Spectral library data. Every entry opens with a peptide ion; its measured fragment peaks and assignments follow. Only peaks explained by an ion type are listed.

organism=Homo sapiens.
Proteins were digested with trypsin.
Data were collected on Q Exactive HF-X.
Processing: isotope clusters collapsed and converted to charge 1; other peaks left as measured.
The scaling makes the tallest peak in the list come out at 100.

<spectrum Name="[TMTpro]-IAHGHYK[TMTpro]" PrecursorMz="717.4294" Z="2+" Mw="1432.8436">
<mz_values>110.0719 195.0881 305.2146 390.3039 403.1834 418.2987 451.3207 489.3359 598.4017 614.3843 626.3954 683.4158 751.4426 792.4800 808.4645 820.4788 945.5231 955.5403 983.5416 1016.5622 1433.8569</mz_values>
<intensity_values>23.2 14.6 35.0 32.6 8.1 54.9 31.7 46.6 12.6 37.6 26.4 20.9 32.5 19.9 42.7 27.1 30.9 10.6 12.0 30.7 100.0</intensity_values>
<ann>"H immonium" "int HG" "intact tag" "a1" "int AHGH" "b1" "y1" "b2" "a3" "y2" "b3" "b4" "y3" "a5" "y4" "b5" "y5" "a6" "b6" "y6" "parent"</ann>
</spectrum>
Probability correct: 0.99

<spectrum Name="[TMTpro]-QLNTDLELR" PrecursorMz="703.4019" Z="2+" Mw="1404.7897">
<mz_values>112.0874 158.0926 175.1192 243.1342 271.1767 288.2032 305.2145 417.2460 433.2736 530.3314 546.3585 660.4011 860.4492 876.4767 973.5328 989.5607 1118.6038 1405.8011</mz_values>
<intensity_values>9.1 19.8 100.0 13.7 14.0 79.6 14.0 46.8 29.0 93.4 11.0 7.6 9.1 37.3 14.9 6.7 14.1 65.2</intensity_values>
<ann>"R-NH3 immonium" "y1-NH3" "y1" "int LE" "y2-NH3" "y2" "intact tag" "y3" "b1" "y4" "b2" "b3" "y7" "b5" "y8" "b6" "b7" "parent"</ann>
</spectrum>
Probability correct: 0.99

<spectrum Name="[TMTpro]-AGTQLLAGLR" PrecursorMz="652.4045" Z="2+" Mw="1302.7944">
<mz_values>112.0875 158.0927 175.1193 242.1505 288.2032 305.2144 328.1983 348.2567 376.2518 399.2355 416.2618 534.3219 662.3810 775.4652 888.5511 928.5592 959.5878 1016.6068 1303.8033</mz_values>
<intensity_values>5.5 11.3 47.0 4.6 6.4 14.3 6.1 6.2 9.2 7.5 6.2 5.0 27.1 31.6 7.8 15.0 4.6 4.7 100.0</intensity_values>
<ann>"R-NH3 immonium" "y1-NH3" "y1" "int LAG" "y2" "intact tag" "y3-NH3" "a1" "b1" "y4-NH3" "y4" "b3" "b4" "b5" "b6" "y9" "b7" "b8" "parent"</ann>
</spectrum>
Probability correct: 0.99

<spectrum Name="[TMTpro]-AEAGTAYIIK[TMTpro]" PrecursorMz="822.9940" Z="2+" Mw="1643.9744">
<mz_values>136.0760 305.2147 348.2573 376.2524 451.3213 505.2959 564.4062 576.3329 633.3560 677.4900 734.4029 787.4289 805.4401 840.5552 911.5914 940.5096 968.5043 1081.5905 1194.6733 1269.7444</mz_values>
<intensity_values>12.6 40.0 11.8 35.3 100.0 33.4 45.8 20.9 13.5 25.3 25.2 10.6 53.0 18.1 7.9 15.3 71.5 38.5 18.0 7.4</intensity_values>
<ann>"Y immonium" "intact tag" "a1" "b1" "y1" "b2" "y2" "b3" "b4" "y3" "b5" "b6-H2O" "b6" "y4" "y5" "a7" "b7" "b8" "b9" "y9"</ann>
</spectrum>
Probability correct: 0.99